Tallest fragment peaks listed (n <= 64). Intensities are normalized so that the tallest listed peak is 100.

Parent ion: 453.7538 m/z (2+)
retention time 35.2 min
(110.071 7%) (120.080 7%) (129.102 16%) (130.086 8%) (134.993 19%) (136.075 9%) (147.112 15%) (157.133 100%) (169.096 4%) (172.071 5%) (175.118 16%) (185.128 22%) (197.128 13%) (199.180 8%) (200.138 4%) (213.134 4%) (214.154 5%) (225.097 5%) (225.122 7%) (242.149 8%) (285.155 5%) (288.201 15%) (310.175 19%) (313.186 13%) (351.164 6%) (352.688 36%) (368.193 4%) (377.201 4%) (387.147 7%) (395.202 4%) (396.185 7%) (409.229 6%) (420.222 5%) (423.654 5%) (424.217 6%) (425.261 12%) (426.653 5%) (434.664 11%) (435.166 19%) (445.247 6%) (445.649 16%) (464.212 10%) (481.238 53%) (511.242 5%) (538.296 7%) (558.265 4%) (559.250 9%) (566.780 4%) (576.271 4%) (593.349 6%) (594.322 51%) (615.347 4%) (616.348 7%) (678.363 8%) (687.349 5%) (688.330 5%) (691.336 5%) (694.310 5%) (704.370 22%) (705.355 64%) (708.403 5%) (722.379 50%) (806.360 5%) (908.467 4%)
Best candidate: AIQLGNYK
Match confidence: near certain, 99%
Formula: C41H67N11O12 | Monoisotopic mass: 905.4971 Da | Error: -4.4 ppm | Bonds covered: 6 of 7 | From protein: Decorin (DCN, P07585) | Position in protein: 352-359 | Taxon: Homo sapiens | Observed mass: 905.493 Da | Order not fixed by the main ion series: A1-I2
Peak labels:
- y1-H2O, 129.102
- y1-NH3, 130.086
- imm. Y, 136.075
- y1, 147.112
- a2, 157.133
- int. GN, 172.071
- b2, 185.128
- int. IQ-CO, 214.154
- int. IQ, 242.149
- int. LGN, 285.155
- y2, 310.175
- b3, 313.186
- y3, 424.217
- y4-NH3, 464.212
- y4, 481.238
- y5, 594.322
- y6-NH3, 705.355
- y6, 722.379

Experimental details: Species of origin: Homo sapiens. Method used for fragmentation: HCD.